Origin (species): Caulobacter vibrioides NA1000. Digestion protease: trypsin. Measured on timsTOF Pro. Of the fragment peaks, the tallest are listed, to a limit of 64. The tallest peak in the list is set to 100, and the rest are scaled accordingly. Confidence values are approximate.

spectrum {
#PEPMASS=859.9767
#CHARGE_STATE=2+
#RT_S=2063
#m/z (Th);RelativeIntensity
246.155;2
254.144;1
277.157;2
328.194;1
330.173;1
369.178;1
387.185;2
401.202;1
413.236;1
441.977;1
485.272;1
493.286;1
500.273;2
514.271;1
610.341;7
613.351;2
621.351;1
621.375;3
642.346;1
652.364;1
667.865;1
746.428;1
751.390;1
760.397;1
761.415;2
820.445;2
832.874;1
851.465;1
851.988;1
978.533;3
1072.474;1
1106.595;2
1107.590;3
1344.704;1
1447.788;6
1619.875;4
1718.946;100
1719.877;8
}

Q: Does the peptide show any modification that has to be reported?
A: None.

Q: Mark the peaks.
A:
246.155 → y2
621.375 → y5
978.533 → y8
1106.595 → y10
610.341 → y11(2+)
667.865 → y12(2+)
1447.788 → y13
1619.875 → y15
500.273 → b5
613.351 → b6
328.194 → y3-NH3
751.390 → y14-NH3(2+)
652.364 → b7-H2O
851.465 → precursor-NH3(2+)
1718.946 → precursor
401.202 → int. TALD
1107.590 → y10+i

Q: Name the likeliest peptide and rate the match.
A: VTALDLGANKDIYVAR
Estimated probability: 0.99

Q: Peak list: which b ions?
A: b5 and b6.

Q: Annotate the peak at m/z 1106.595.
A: Ion y10 is the peak at m/z 1106.595: the last 10 residues (GANKDIYVAR), charge 1+.

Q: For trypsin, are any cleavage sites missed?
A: Missed cleavage count: 1; located after K10.